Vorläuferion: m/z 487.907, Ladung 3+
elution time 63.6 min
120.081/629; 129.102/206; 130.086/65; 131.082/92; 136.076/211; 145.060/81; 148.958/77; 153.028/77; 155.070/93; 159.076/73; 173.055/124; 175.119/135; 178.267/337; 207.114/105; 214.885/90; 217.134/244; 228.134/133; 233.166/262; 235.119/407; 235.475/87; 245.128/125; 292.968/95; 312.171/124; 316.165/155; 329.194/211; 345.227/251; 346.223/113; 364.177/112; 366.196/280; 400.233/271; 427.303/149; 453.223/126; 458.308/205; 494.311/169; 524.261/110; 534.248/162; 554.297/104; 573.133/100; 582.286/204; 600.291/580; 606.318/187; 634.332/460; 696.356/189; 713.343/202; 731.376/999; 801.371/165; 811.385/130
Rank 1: HPFAFMPFSAGPR
Assignment confidence: 0.99
Other possibilities: none close
Molecular formula: C70H96N18O15S; Calculated mass: 1460.7023 Da; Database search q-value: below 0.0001; Measured neutral mass: 1460.699 Da; Stretches of unproven order: H1-P2, F3-A4, F8-S9, G11-P12
Fragment annotation:
120.081/629 <imm F>; 129.102/206 <?>; 130.086/65 <?>; 131.082/92 <SA-CO internal>; 136.076/211 <?>; 145.060/81 <?>; 148.958/77 <?>; 153.028/77 <?>; 155.070/93 <?>; 159.076/73 <SA internal>; 173.055/124 <?>; 175.119/135 <y1>; 178.267/337 <?>; 207.114/105 <?>; 214.885/90 <?>; 217.134/244 <PF-CO internal>; 228.134/133 <?>; 233.166/262 <?>; 235.119/407 <b2>; 235.475/87 <?>; 245.128/125 <PF internal>; 292.968/95 <?>; 312.171/124 <y3-NH3>; 316.165/155 <PFA internal>; 329.194/211 <y3>; 345.227/251 <?>; 346.223/113 <?>; 364.177/112 <b3-H2O>; 366.196/280 <y7 2+>; 400.233/271 <y4>; 427.303/149 <?>; 453.223/126 <b4>; 458.308/205 <?>; 494.311/169 <?>; 524.261/110 <?>; 534.248/162 <?>; 554.297/104 <?>; 573.133/100 <?>; 582.286/204 <b5-H2O>; 600.291/580 <b5>; 606.318/187 <?>; 634.332/460 <y6>; 696.356/189 <?>; 713.343/202 <?>; 731.376/999 <y7>; 801.371/165 <?>; 811.385/130 <?>

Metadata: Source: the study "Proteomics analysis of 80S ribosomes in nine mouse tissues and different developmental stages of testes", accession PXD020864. The material is from Mus musculus. Experimental condition: material: kidney; time: adult; extract: 80S ribosome (monosome) proteins. The peptides result from digestion with trypsin. Measured on Orbitrap Fusion Lumos (HCD).